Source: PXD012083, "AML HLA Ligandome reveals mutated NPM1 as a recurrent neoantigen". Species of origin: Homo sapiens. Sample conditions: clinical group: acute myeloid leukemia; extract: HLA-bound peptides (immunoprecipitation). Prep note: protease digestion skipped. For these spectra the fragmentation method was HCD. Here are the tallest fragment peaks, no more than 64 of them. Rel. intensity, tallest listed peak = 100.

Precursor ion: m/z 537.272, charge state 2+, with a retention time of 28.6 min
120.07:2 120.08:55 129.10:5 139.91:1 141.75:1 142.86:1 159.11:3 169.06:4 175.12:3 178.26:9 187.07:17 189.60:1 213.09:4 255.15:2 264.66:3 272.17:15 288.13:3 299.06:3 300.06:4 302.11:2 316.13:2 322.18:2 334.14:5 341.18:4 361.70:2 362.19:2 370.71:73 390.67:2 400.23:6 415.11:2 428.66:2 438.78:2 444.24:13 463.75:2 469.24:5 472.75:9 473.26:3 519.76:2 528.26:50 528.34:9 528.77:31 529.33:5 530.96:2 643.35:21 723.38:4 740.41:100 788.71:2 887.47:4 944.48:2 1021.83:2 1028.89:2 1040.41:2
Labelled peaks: 120.08 = immonium F; 169.06 = b2-H2O; 175.12 = y1; 187.07 = b2; 213.09 = int PD; 255.15 = y2-NH3; 264.66 = y4 2+; 272.17 = y2; 316.13 = b3-H2O; 322.18 = y5 2+; 334.14 = b3; 341.18 = int PDK; 361.70 = y6-H2O 2+; 362.19 = y6-NH3 2+; 370.71 = y6 2+; 400.23 = y3; 444.24 = y7 2+; 463.75 = y8-H2O 2+; 469.24 = int PDKQ; 472.75 = y8 2+; 528.26 = p-H2O 2+; 528.77 = p-NH3 2+; 643.35 = y5; 723.38 = y6-NH3; 740.41 = y6; 887.47 = y7; 944.48 = y8
ID: EGFPDKQPR
Confidence: very high
Alternative assignments: none
PTMs: none
Share of listed intensity explained: 86%
Bond coverage: 8 of 8
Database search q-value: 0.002
Protein: Protein S100-A4 (S100A4, P26447)